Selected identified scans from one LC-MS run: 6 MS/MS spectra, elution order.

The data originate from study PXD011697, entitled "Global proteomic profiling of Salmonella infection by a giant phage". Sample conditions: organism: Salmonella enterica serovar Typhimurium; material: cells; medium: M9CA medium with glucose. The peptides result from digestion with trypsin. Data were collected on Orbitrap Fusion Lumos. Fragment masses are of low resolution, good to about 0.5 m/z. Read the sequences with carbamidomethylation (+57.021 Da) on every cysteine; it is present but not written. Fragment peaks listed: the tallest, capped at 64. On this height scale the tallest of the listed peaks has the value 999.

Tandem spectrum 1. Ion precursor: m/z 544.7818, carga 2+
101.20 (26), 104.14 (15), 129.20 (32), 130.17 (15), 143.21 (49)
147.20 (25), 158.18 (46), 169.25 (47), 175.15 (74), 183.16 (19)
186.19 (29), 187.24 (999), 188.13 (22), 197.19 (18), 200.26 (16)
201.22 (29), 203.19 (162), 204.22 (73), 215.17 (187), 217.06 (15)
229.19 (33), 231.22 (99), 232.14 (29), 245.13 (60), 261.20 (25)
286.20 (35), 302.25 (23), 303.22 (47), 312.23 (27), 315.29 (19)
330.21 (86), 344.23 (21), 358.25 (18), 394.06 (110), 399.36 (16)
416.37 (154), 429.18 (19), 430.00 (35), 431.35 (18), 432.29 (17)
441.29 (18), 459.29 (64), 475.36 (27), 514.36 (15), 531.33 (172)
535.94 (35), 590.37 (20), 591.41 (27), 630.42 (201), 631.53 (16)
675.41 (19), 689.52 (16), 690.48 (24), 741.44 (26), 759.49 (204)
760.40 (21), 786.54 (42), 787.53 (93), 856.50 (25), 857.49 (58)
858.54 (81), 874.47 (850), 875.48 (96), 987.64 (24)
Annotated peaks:
y1 175.15
y2 303.22
y3 416.37
y4 531.33
y5 630.42
y6 759.49
y7 874.47
y8 987.64
b2 215.17
b3 330.21
b4 459.29
b7 786.54
y1-17 158.18
y2-17 286.20
y6-18 741.44
y7-18 856.50
y7-17 857.49
b2-18 197.19
b3-18 312.23
a2 187.24
a3 302.25
p-18(2+) 535.94
y5+i 631.53
y6+i 760.40
y7+i 875.48
Match: TLDEVDIQR
Match confidence: 99%
Not ruled out: none
Modifications: none
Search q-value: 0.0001

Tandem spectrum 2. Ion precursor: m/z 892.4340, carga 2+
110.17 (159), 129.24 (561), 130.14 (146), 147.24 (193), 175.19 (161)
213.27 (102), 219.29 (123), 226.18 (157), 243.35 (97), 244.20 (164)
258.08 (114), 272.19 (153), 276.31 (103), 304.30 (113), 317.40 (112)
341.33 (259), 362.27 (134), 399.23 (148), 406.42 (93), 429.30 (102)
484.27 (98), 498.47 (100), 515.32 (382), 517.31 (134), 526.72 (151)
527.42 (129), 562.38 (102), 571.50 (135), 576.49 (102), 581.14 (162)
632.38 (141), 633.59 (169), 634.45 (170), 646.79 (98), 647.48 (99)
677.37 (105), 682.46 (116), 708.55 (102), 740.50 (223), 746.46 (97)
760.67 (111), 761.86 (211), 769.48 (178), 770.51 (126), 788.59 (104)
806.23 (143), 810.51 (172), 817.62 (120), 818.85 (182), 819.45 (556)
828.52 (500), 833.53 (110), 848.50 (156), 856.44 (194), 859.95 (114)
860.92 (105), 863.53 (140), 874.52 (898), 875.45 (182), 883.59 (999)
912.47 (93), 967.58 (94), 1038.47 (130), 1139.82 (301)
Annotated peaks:
y1 147.24
y3 362.27
y7 708.55
y10 967.58
y10(2+) 484.27
y11 1038.47
b2 244.20
b5 562.38
b7 746.46
b8 817.62
b17(2+) 819.45
y1-18 129.24
b2-18 226.18
a6 647.48
p-18(2+) 883.59
Match: DKFGNLAAATSTGGMTNK
Match confidence: 90%
Not ruled out: none
Modifications: none
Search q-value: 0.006

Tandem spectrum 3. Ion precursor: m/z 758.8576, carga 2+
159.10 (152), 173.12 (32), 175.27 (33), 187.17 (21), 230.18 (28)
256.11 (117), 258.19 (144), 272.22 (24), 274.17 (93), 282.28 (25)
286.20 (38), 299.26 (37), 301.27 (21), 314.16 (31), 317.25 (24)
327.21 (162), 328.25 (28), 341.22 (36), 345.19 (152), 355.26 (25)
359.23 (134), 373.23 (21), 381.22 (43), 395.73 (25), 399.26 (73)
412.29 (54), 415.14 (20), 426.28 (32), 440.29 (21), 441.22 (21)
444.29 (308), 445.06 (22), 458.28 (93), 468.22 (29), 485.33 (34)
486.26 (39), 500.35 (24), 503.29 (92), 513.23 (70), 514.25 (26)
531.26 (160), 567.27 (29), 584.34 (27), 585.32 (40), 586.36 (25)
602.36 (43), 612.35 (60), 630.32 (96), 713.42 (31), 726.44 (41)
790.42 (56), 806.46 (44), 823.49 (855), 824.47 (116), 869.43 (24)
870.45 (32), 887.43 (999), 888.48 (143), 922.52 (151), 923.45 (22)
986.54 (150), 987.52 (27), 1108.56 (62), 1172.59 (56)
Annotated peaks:
y1 175.27
y6 790.42
y6(2+) 395.73
y7 887.43
y7(2+) 444.29
y8 986.54
y9 1172.59
b2 173.12
b3 274.17
b4 345.19
b5 531.26
b6 630.32
b8 824.47
y2-18 286.20
y3-18 399.26
y7-18 869.43
y7-17 870.45
b3-18 256.11
b4-18 327.21
b5-18 513.23
b6-18 612.35
b8-18 806.46
a4 317.25
a5 503.29
a6 602.36
W immonium 159.10
y7+i 888.48
y8+i 987.52
Match: GDTAWVPPEM[+15.9949]IER
Match confidence: 99%
Not ruled out: none
Modifications: oxidation on M10
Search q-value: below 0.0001

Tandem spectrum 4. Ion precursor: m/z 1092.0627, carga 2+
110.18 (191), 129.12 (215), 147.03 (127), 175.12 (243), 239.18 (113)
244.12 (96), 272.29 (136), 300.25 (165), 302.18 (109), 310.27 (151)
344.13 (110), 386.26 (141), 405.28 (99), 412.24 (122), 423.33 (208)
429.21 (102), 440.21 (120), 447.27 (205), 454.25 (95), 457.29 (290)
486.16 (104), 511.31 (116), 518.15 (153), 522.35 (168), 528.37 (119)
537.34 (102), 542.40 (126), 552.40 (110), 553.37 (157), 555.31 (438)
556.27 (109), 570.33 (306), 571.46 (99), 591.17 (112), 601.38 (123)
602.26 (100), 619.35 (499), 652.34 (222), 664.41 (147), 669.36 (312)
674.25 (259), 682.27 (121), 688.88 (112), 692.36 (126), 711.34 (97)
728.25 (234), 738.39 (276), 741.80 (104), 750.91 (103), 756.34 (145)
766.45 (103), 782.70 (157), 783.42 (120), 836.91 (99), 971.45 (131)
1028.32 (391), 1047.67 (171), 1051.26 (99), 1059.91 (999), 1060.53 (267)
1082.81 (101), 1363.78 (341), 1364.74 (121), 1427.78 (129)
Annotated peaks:
y1 175.12
y4 522.35
y13 1427.78
b3 300.25
b4 447.27
b5 518.15
b7 756.34
b4-18 429.21
b7-18 738.39
a3 272.29
b6-18 or y5-18 601.38
y5 or b6 619.35
H immonium 110.18
Match: DALM[+15.9949]ATHPGLTVELVPM[+15.9949]VTR
Match confidence: 90%
Not ruled out: none
Modifications: oxidation on M4 and oxidation on M17
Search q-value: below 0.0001

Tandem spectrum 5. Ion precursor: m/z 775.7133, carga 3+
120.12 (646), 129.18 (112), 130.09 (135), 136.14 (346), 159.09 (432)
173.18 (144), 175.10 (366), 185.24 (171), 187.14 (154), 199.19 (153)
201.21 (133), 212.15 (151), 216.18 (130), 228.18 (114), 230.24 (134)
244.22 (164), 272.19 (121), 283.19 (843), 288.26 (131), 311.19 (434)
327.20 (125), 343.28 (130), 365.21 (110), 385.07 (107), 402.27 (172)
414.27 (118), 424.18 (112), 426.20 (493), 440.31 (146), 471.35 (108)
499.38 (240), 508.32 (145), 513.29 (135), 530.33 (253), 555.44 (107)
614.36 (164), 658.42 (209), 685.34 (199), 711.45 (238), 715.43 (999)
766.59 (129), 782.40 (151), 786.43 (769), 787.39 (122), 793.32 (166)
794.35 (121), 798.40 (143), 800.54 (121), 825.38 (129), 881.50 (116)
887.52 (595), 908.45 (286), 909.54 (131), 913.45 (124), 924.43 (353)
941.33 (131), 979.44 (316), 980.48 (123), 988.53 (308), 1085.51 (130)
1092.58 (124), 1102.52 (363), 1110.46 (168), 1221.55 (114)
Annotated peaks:
y1 175.10
y2 288.26
y3 402.27
y4 530.33
y5 658.42
y6 715.43
y7 786.43
y8 887.52
y9 988.53
y10 1102.52
b2 311.19
b3 426.20
b8 825.38
b9 924.43
b10 1110.46
y4-17 513.29
y10-17 1085.51
a2 283.19
F immonium 120.12
Y immonium 136.14
W immonium 159.09
y7+i 787.39
Match: FYDPTSGGVWLNTTAGQQNIR
Match confidence: 99%
Not ruled out: none
Modifications: none
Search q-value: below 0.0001

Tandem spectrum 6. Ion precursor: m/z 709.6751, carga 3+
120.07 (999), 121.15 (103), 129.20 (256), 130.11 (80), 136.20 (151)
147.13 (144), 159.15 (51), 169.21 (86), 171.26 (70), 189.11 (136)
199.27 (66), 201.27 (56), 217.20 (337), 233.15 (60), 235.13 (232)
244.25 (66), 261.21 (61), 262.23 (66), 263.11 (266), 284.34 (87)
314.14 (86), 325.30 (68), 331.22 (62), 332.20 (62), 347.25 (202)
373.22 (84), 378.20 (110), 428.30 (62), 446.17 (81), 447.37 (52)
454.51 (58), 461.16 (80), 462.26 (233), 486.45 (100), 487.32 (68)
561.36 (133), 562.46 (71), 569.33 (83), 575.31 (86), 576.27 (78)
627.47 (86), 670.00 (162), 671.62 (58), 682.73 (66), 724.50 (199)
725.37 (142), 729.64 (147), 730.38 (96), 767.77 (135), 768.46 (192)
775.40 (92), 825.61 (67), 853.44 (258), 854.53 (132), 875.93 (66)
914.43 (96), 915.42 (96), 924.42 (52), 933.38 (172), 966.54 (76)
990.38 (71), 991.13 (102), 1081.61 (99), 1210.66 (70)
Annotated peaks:
y1 147.13
y3 347.25
y4 462.26
y5 561.36
y6 724.50
y7 853.44
y8 966.54
y9 1081.61
y10 1210.66
y11(2+) 670.00
y13(2+) 767.77
y15(2+) 875.93
y16(2+) 933.38
b2 263.11
b3 378.20
b17(2+) 991.13
y1-18 129.20
b4-18 461.16
b5-18 575.31
a2 235.13
F immonium 120.07
Y immonium 136.20
y7+i 854.53
Match: FDDTNPVKEDIEYVDSIK
Match confidence: 99%
Not ruled out: none
Modifications: none
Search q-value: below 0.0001